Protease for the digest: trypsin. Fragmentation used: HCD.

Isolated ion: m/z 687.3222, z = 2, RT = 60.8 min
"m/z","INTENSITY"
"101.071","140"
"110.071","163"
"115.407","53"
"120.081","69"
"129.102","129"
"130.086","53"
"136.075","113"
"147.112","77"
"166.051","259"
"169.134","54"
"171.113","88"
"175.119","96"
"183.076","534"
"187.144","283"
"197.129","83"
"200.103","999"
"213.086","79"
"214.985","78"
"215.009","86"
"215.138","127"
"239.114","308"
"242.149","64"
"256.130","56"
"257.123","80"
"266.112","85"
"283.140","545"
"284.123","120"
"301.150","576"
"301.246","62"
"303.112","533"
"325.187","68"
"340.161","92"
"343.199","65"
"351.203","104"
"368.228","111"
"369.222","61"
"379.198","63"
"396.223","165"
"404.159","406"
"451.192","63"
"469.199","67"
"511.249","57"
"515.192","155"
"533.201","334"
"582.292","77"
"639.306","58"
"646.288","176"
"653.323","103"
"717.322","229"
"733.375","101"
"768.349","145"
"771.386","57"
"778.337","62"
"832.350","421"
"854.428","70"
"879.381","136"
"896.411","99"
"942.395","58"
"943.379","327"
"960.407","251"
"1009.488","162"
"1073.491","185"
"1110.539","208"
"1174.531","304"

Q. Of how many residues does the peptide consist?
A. A total of 12 residues.

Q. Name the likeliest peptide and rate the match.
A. AQTLQDAIETHM(+15.99)
Probability correct: 99%

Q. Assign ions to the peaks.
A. imm Q = 101.071 | imm H = 110.071 | y1 = 166.051 | b2-NH3 = 183.076 | internal-TL-CO = 187.144 | internal-TL-H2O = 197.129 | b2 = 200.103 | internal-TL = 215.138 | y2-CH4SO = 239.114 | internal-LQ = 242.149 | b3-H2O = 283.140 | b3-NH3 = 284.123 | b3 = 301.150 | y2 = 303.112 | internal-QTL-H2O = 325.187 | y3-CH4SO = 340.161 | internal-QTL = 343.199 | b4-H2O = 396.223 | y3 = 404.159 | y4-CH4SO = 469.199 | y4-H2O = 515.192 | y4 = 533.201 | b6-H2O = 639.306 | y5 = 646.288 | y6-CH4SO = 653.323 | y6 = 717.322 | y7-CH4SO = 768.349 | y7 = 832.350 | y8-CH4SO = 896.411 | y8-H2O = 942.395 | y8-NH3 = 943.379 | y8 = 960.407 | y9-CH4SO = 1009.488 | y9 = 1073.491 | y10-CH4SO = 1110.539 | y10 = 1174.531

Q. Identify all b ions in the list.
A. b2 and b3.